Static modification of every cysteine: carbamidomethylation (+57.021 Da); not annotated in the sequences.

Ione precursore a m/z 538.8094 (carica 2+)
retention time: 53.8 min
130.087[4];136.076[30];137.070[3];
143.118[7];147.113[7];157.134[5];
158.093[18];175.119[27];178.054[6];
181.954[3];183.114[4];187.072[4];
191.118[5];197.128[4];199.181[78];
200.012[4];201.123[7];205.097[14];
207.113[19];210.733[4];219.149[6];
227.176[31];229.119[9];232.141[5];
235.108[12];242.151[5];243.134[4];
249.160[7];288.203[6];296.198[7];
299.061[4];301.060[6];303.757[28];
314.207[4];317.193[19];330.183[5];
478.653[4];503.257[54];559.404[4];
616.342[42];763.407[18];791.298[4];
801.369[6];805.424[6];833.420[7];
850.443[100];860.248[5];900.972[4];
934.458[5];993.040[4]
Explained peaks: 175.119 y1+ +R; 317.193 y3+ +AA; 503.257 y5+ +GE; 616.342 y6+ +L; 763.407 y7+ +F; 850.443 y8+ +S; 227.176 b2+ +LL; 314.207 b3+ +S; 158.093 y1-NH3+; 833.420 y8-NH3+; 296.198 b3-H2O+; 199.181 a2+; 183.114 internal-LS-H2O; 187.072 internal-GE; 201.123 internal-LS; 207.113 internal-SF-CO; 235.108 internal-SF
Call: LLSFLGEAAR
ID confidence: very high, 99%
Monoisotopic mass: 1075.6026 Da
Matched intensity: 67%
Precursor neutral mass: 1075.604 Da

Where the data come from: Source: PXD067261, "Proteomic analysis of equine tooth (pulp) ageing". The sample was sourced from Equus caballus. Sample details: material: dental pulp of cheek tooth; extract: guanidine hydrochloride extract. The digest was prepared with trypsin. The data come from Q Exactive HF.